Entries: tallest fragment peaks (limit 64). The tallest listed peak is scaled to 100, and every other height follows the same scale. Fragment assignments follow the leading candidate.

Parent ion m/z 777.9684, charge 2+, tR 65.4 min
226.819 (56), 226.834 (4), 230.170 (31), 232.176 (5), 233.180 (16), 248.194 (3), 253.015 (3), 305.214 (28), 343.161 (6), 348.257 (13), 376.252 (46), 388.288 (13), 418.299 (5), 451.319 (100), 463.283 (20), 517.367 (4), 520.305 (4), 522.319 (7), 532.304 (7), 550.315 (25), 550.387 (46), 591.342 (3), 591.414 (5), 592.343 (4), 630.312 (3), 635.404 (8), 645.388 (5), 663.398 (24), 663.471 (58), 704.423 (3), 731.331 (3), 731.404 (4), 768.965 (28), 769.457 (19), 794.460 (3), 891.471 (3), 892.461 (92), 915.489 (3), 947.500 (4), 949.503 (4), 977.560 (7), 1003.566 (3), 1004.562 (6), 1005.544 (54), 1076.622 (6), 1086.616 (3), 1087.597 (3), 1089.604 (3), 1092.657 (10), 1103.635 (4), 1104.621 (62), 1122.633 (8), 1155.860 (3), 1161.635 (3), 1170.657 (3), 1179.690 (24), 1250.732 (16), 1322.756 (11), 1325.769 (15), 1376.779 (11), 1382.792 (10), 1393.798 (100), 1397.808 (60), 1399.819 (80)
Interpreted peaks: 451.319 -> y1 +K(tmtpro), 550.387 -> y2 +V, 663.471 -> y3 +L, 1092.657 -> y7, 1179.690 -> y8 +S, 376.252 -> b1 +(tmtpro)-A, 463.283 -> b2 +S, 550.315 -> b3 +S, 663.398 -> b4 +L, 892.461 -> b6 +ND, 1005.544 -> b7 +L, 1104.621 -> b8 +V, 532.304 -> b3-H2O, 645.388 -> b4-H2O, 1086.616 -> b8-H2O, 1087.597 -> b8-NH3, 348.257 -> a1, 522.319 -> a3, 635.404 -> a4, 977.560 -> a7, 1076.622 -> a8, 768.965 -> precursor-H2O++, 769.457 -> precursor-NH3++, 343.161 -> internal LND, 305.214 -> cleaved tag
Match: (tmtpro)-ASSLNDLVK(tmtpro)
Confidence in the match: very strong
Modifications: a TMTpro tag on the N-terminus and a TMTpro tag on K9; Formula: C56[13C]14H121N13[15N]4O21; Matched intensity: 57%; Bonds covered: 7 of 8; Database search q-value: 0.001; Taxon: Bdellovibrio bacteriovorus; Stretches of unproven order: N5-D6

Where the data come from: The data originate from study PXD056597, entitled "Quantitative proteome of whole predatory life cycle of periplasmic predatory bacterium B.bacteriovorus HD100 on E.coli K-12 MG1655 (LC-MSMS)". This sample is of Bdellovibrio bacteriovorus HD100 origin. Sample details: strain: HD100 and K-12 MG1655; material: cell pellet; genotype: wild type; medium: Ca/HEPES buffer. The digest was prepared with trypsin. Measurements were performed with Orbitrap Fusion Lumos as the instrument.